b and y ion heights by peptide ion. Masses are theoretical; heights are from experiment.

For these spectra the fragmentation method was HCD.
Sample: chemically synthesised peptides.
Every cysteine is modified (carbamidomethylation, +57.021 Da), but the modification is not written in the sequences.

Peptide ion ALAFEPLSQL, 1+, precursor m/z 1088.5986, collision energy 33
185.128 8 b2
256.166 17 b3
260.160 5 y2
347.193 18 y3
403.234 9 b4
460.277 4 y4
532.277 10 b5
557.329 100 y5
629.329 7 b6
742.413 3 b7

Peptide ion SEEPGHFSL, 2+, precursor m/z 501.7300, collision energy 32
110.071 12 imm. H
132.102 9 y1
217.082 100 b2
219.134 7 y2
329.171 9 y6^2
346.124 8 b3
366.202 2 y3
503.261 14 y4
560.283 8 y5
657.336 58 y6
786.378 8 y7

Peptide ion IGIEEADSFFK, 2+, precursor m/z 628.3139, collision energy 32
147.113 23 y1
171.113 41 b2
284.197 16 b3
294.181 27 y2
413.239 6 b4
441.250 14 y3
528.282 39 y4
542.282 1 b5
543.261 2 y9^2
643.309 21 y5
714.346 43 y6
843.388 68 y7
972.431 100 y8
1085.515 16 y9
1142.536 81 y10

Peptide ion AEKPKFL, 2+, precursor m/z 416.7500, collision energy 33
132.102 31 y1
201.087 34 b2
279.170 35 y2
316.710 11 y5^2
329.182 3 b3
351.203 12 b6^2
381.231 3 y6^2
407.265 26 y3
426.235 3 b4
504.318 100 y4
554.330 8 b5
632.413 60 y5
701.398 9 b6
761.456 13 y6

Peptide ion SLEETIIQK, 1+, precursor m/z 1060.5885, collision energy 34
147.113 12 y1
201.123 33 b2
275.171 40 y2
330.166 44 b3
388.255 96 y3
459.209 46 b4
501.340 39 y4
560.256 100 b5
602.387 32 y5
673.340 46 b6
731.430 16 y6
786.424 16 b7
860.472 11 y7
914.483 4 b8

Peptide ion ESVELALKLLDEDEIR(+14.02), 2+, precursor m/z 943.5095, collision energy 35
189.135 34 y1
217.082 12 b2
302.219 39 y2
316.150 28 b3
431.261 28 y3
445.193 22 b4
546.288 15 y4
558.277 7 b5
572.814 7 y9^2
629.314 15 b6
664.875 4 y11^2
675.331 39 y5
721.417 3 y12^2
742.398 3 b7
785.938 4 y13^2
790.358 32 y6
835.472 3 y14^2
903.442 57 y7
983.577 8 b9
1016.526 100 y8
1144.621 83 y9
1257.705 59 y10
1328.742 55 y11
1441.826 20 y12
1570.869 8 y13

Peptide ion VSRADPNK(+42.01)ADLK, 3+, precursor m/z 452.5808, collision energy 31
147.113 27 y1
260.197 51 y2
265.140 9 b5^2
308.687 3 y5^2
313.666 3 b6^2
343.209 4 b3
375.224 13 y3
414.246 12 b4
446.261 30 y4
455.741 15 b8^2
529.273 100 b5
585.317 1 y10^2
616.366 24 y5
626.326 9 b6
628.833 21 y11^2
730.409 11 y6
740.369 12 b7
827.462 8 y7
910.474 1 b8

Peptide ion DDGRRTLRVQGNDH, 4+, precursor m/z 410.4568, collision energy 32
156.077 46 y1
231.061 4 b2
271.104 4 y2
300.646 7 b5^2
324.177 2 b8^3
399.215 39 y10^3
399.886 2 b10^3
413.202 4 y7^2
418.894 28 b11^3
442.168 11 y4
456.908 35 b12^3
469.744 7 y8^2
495.250 100 b13^3
520.268 4 y9^2
535.297 7 b9^2
599.326 2 b10^2

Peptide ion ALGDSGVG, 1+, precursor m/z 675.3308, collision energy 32
175.108 25 y2
185.128 100 b2
232.129 13 y3
242.150 28 b3
319.161 28 y4
357.177 86 b4
444.209 44 b5
491.210 17 y6
501.230 86 b6
600.299 68 b7
604.294 11 y7

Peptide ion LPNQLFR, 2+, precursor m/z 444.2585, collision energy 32
175.119 20 y1
211.144 5 b2
322.187 18 y2
387.716 71 y6^2
435.271 18 y3
453.246 5 b4
563.330 36 y4
677.373 100 y5
774.426 51 y6

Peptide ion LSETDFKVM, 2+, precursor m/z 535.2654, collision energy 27
150.058 44 y1
201.123 62 b2
249.127 24 y2
330.166 5 b3
377.222 21 y3
431.214 7 b4
524.290 25 y4
546.241 9 b5
639.317 24 y5
693.309 12 b6
740.365 65 y6
821.404 16 b7
869.407 67 y7
920.472 28 b8
956.439 100 y8

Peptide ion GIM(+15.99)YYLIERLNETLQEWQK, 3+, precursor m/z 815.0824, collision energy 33
147.113 16 y1
171.113 47 b2
275.171 24 y2
318.148 100 b3
461.251 36 y3
481.212 12 b4
578.297 1 b9^2
590.293 21 y4
644.275 9 b5
718.352 17 y5
722.881 13 y11^2
757.359 4 b6
787.402 29 y12^2
831.436 13 y6
843.944 52 y13^2
870.443 1 b7
900.486 90 y14^2
932.484 18 y7
982.018 82 y15^2
1061.526 6 y8
1063.549 78 y16^2
1137.067 17 y17^2
1155.587 2 b9
1175.569 6 y9
1288.653 5 y10

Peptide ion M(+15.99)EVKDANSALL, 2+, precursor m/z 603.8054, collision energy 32
132.102 27 y1
245.186 100 y2
277.085 33 b2
376.154 50 b3
402.681 15 b7^2
446.197 77 b8^2
481.716 27 b9^2
504.249 5 b4
538.258 12 b10^2
619.276 17 b5
690.313 19 b6
804.356 24 b7
831.457 4 y8
891.388 33 b8
930.525 4 y9
962.425 90 b9
1075.509 11 b10